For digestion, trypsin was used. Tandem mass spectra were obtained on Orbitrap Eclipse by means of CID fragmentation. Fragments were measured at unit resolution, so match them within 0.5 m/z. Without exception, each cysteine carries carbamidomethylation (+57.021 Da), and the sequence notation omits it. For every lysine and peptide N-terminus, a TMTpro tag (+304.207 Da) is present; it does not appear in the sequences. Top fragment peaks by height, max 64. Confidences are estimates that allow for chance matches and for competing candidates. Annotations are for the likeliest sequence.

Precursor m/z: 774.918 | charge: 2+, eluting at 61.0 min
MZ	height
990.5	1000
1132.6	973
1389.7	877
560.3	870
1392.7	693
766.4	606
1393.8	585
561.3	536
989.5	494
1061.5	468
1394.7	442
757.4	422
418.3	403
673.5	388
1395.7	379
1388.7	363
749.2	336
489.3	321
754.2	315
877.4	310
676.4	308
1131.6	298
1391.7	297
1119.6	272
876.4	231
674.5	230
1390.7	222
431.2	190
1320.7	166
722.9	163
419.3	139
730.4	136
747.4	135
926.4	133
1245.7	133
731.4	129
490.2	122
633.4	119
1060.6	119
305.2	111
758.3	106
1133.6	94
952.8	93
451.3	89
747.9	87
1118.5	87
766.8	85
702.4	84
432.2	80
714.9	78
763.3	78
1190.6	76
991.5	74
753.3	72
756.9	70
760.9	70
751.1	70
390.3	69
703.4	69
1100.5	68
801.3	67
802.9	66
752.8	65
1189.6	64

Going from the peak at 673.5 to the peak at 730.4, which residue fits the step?
Taking the difference yields 56.9, in agreement with glycine (G), residue mass 57.0.

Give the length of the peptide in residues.
A total of 14 residues.

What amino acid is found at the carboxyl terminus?
Arginine (R)

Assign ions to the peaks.
431.2,y_5
876.4,y_10
989.5,y_11
1060.6,y_12
1131.6,y_13
418.3,b_1
489.3,b_2
673.5,b_4
730.4,b_5
1118.5,b_9
1189.6,b_10
801.3,y_9-H2O
1100.5,b_9-H2O
390.3,a_1
702.4,a_5
560.3,y_6 or b_3
766.4,p-H2O²⁺
419.3,b_1 13C
490.2,b_2 13C

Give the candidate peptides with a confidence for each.
LAALGGSDEAGAGR
Match probability: 99%
Also possible: none found

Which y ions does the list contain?
y5, y10, y11, y12 and y13.